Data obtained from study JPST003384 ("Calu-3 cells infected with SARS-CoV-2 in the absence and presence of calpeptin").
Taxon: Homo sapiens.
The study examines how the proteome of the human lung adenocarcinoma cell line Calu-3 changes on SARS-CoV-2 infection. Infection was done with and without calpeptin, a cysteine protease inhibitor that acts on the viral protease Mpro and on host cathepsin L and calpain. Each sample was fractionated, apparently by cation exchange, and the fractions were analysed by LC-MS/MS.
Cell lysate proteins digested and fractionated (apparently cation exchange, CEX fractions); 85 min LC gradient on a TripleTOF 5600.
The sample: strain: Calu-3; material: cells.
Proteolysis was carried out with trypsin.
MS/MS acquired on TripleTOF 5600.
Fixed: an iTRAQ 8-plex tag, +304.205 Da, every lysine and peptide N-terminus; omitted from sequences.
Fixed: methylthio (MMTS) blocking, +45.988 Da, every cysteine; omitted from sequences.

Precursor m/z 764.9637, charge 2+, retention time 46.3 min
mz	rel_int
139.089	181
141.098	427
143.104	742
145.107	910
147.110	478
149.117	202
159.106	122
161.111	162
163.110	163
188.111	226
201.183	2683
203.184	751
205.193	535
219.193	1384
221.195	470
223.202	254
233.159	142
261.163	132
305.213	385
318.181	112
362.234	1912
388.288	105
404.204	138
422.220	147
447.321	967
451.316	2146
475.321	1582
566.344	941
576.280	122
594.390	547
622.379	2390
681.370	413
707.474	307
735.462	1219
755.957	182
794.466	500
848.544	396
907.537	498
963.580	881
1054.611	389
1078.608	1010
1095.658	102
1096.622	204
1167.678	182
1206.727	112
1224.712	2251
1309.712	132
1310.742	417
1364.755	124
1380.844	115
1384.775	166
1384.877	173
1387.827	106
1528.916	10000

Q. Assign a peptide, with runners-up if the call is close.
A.
* GLFIIDDK: 99%

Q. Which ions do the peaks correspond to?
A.
1528.916  p+
622.379  b3+
451.316  y1+
362.234  b1+
475.321  b2+
735.462  b4+
1078.608  b7+
447.321  a2+
566.344  y2+
963.580  b6+
594.390  a3+
794.466  y4+
907.537  y5+
681.370  y3+
848.544  b5+
1054.611  y6+
305.213  whole tag
707.474  a4+
755.957  p-H2O++
1167.678  y7+

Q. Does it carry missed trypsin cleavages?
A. Missed cleavages: none.

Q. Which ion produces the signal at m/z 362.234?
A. The ion at m/z 362.234 is b1+, corresponding to the first residue (G), charge 1+.